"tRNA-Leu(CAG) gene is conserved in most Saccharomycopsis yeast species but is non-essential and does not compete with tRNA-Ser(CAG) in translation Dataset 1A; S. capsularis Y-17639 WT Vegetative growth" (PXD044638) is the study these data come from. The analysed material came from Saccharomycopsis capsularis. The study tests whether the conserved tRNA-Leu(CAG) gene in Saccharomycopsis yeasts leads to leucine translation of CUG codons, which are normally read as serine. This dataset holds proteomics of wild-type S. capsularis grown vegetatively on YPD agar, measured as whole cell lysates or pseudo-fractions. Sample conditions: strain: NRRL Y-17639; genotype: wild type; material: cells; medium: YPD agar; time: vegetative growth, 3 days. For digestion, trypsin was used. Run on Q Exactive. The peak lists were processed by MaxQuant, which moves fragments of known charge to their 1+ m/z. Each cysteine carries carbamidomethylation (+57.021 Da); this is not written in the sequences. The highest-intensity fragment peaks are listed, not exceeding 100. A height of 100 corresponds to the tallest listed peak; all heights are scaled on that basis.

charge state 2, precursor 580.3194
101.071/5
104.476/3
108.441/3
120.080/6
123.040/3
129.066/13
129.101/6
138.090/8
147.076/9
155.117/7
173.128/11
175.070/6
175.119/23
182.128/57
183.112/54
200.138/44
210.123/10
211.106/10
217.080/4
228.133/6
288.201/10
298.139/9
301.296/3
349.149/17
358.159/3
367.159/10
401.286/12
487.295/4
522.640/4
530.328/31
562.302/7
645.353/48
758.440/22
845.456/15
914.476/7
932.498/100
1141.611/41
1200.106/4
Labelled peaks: y1 = 175.119 | y2 = 288.201 | y3 = 401.286 | y4 = 530.328 | y5 = 645.353 | y6 = 758.440 | y7 = 845.456 | y8 = 932.498 | b2 = 228.133 | y8-18 = 914.476 | b2-18 = 210.123 | b2-17 = 211.106 | b3-17 = 298.139 | a1 = 101.071 | a2 = 200.138 | int SS-28 = 147.076 | int SS = 175.070 | int LDE = 358.159
Candidate: QVSSLDELLR, probability 99%
Modified residues: none | Molecular formula: C49H86N14O18 | Theoretical neutral mass: 1158.6245 Da | Cleavages seen: 8 of 9 | Observed mass: 1158.624 Da | Order not shown by the fragments: Q1-V2